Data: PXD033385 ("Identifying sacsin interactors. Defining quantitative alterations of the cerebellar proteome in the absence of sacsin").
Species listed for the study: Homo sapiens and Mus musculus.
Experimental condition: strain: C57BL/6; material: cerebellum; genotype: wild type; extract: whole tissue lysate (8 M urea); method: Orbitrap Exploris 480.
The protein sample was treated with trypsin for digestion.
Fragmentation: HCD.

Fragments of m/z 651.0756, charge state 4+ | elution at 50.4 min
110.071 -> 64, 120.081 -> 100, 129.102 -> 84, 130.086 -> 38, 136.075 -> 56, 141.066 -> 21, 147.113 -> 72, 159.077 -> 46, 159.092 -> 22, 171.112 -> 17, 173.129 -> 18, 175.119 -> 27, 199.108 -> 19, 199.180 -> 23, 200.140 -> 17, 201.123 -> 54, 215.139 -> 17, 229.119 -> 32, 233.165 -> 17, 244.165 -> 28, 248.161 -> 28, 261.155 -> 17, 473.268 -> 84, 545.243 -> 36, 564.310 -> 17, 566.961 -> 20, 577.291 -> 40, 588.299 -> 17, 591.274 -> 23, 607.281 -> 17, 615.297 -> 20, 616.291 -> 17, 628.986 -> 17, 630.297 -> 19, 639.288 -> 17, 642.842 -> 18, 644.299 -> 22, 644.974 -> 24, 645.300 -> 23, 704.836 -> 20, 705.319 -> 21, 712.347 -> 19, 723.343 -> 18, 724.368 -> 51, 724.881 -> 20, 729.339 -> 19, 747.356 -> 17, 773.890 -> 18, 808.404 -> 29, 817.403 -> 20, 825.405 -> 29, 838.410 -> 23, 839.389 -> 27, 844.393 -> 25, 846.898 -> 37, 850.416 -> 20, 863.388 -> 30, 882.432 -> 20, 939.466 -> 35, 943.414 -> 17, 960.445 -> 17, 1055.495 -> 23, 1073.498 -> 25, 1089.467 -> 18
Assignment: VENILLHDRGHYVLCDFGSATNK
Chance of being right: 0.90
Modifications: none; Precursor mass error: -2.8 ppm; Backbone bonds with an ion: 10 of 22; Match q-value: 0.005; Observed mass: 2600.273 Da
What each peak is: y1 at 147.113, y2 at 261.155, y6 at 577.291, y7 at 724.368, y8 at 839.389, y10 at 1055.495, y17++ at 960.445, b2 at 229.119, b11++ at 642.842, b15+++ at 588.299, b16++ at 939.466, b20+++ at 747.356, y1-H2O at 129.102, y1-NH3 at 130.086, y15-H2O++ at 825.405, a2 at 201.123, immonium H at 110.071, immonium F at 120.081, immonium Y at 136.075